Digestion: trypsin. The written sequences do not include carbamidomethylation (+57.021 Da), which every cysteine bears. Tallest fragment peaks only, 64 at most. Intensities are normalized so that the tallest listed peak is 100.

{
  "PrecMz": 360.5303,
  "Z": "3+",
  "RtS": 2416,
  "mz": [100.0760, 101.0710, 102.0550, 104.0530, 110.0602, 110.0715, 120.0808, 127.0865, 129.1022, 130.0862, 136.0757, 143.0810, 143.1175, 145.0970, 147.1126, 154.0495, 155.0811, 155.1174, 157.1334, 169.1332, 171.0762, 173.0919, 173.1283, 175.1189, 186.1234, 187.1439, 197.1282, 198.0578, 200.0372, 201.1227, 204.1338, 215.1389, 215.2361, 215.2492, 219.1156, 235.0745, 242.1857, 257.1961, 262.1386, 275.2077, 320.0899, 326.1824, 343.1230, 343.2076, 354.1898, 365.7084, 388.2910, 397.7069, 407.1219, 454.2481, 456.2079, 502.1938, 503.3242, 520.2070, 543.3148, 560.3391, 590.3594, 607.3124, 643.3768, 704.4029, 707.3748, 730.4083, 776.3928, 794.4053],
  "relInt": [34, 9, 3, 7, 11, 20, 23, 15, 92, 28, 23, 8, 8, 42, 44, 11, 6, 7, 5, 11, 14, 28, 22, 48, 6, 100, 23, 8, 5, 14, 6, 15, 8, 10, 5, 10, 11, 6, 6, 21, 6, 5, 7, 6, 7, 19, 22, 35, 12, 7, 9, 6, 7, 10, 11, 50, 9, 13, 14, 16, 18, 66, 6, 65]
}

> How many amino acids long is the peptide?
A total of 10 residues.

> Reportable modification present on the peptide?
Yes, this peptide carries oxidation on M5.

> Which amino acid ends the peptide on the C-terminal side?
Lysine, K.

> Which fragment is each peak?
imm. M 104.0530, y(1)-H2O 129.1022, y(1)-NH3 130.0862, a(2) 145.0970, y(1) 147.1126, b(2)-H2O 155.0811, b(2) 173.0919, y(2)-H2O 257.1961, y(2) 275.2077, internal-M(ox)GD 320.0899, y(6) 2+ 354.1898, y(7)-CH4SO 2+ 365.7084, y(3) 388.2910, y(7) 2+ 397.7069, internal-SM(ox)GD 407.1219, y(8) 2+ 454.2481, y(5)-NH3 543.3148, y(5) 560.3391, y(6)-CH4SO 643.3768, y(6) 707.3748, y(7)-CH4SO 730.4083, y(7)-H2O 776.3928, y(7) 794.4053

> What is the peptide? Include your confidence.
ATISM(ox)GDLKK
How sure: confident